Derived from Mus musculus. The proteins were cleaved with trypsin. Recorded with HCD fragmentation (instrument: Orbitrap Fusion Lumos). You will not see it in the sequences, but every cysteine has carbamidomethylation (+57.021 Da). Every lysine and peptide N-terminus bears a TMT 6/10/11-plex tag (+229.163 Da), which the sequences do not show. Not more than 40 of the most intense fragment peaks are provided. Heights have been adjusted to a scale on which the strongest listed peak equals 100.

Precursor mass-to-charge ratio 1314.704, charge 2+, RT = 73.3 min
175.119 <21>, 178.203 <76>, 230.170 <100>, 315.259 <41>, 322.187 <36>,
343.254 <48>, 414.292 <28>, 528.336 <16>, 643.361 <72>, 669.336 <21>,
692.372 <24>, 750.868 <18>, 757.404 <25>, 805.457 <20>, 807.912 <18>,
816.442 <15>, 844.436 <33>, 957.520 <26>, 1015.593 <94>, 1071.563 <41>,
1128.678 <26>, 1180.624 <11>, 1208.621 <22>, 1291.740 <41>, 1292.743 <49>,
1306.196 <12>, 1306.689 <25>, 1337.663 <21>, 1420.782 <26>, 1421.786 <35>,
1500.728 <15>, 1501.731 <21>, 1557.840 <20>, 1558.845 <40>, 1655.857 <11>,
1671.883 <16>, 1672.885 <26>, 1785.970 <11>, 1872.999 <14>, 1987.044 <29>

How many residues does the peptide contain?
21 amino acid residues.

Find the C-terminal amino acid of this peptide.
Arginine, written R.

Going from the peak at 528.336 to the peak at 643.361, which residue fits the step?
The residue mass of aspartate (D) is 115.027, which matches the gap of 115.025.

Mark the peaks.
175.119 y1, 322.187 y2, 692.372 y6, 805.457 y7, 1015.593 y9, 1128.678 y10, 1291.740 y11, 1420.782 y12, 1557.840 y13, 1671.883 y14, 343.254 b1, 414.292 b2, 528.336 b3, 643.361 b4, 757.404 b5, 844.436 b6, 957.520 b7, 1071.563 b8, 1208.621 b9, 1337.663 b10, 669.336 b10²⁺, 1500.728 b11, 750.868 b11²⁺, 315.259 a1, 816.442 a6, 1180.624 a9, 1306.196 prec-NH3²⁺, 230.170 tag ion, 1292.743 y11 isotope, 1306.689 prec-NH3²⁺ isotope, 1421.786 y12 isotope, 1501.731 b11 isotope, 1672.885 y14 isotope

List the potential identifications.
IANDNSLNHEYLPILGLAEFR
Probability: 99%

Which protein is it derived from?
Aspartate aminotransferase, cytoplasmic (Got1, P05201), residues 61 to 81.